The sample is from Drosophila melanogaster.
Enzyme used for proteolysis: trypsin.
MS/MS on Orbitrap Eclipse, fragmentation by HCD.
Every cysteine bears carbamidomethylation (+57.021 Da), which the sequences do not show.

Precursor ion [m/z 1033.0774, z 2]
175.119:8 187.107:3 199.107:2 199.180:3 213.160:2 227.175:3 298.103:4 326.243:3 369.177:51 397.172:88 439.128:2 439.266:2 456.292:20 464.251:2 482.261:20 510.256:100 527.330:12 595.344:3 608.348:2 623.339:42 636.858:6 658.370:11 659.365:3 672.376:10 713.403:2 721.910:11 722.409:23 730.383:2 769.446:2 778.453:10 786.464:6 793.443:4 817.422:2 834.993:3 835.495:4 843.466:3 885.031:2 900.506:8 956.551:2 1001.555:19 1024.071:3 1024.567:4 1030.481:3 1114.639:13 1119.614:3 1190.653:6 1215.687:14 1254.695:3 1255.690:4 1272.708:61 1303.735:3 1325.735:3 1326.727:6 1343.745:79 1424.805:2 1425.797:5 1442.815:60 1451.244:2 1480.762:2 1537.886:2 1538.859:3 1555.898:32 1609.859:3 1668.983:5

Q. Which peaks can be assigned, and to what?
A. y1 = 175.119, y4 = 456.292, y5 = 527.330, y6 = 658.370, y7 = 786.464, y8 = 900.506, y9 = 1001.555, y10 = 1114.639, y11 = 1215.687, y11++ = 608.348, y12 = 1272.708, y12++ = 636.858, y13 = 1343.745, y13++ = 672.376, y14 = 1442.815, y14++ = 721.910, y15 = 1555.898, y15++ = 778.453, y16 = 1668.983, y16++ = 834.993, b3 = 298.103, b4 = 397.172, b5 = 510.256, b6 = 623.339, b7 = 722.409, b8 = 793.443, b16 = 1609.859, y4-NH3 = 439.266, y12-H2O = 1254.695, y12-NH3 = 1255.690, y13-H2O = 1325.735, y13-NH3 = 1326.727, y14-H2O = 1424.805, y14-NH3 = 1425.797, y14-NH3++ = 713.403, y15-H2O = 1537.886, y15-NH3 = 1538.859, a4 = 369.177, a5 = 482.261, a6 = 595.344, p-H2O++ = 1024.071, p-NH3++ = 1024.567, int. II-CO = 199.180, int. VI = 213.160, int. II = 227.175, int. VII = 326.243, y16++ 13C = 835.495

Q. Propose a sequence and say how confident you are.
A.
1. (-17.03)-QADVIIVAGTLTNKMAPALR - confident

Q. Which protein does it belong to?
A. Probable NADH dehydrogenase [ubiquinone] iron-sulfur protein 7, mitochondrial (ND-20, Q9VXK7), residues 124 to 143.

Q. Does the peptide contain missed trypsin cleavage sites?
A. Total missed: 1 (after K14).

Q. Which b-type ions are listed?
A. b3, b4, b5, b6, b7, b8 and b16.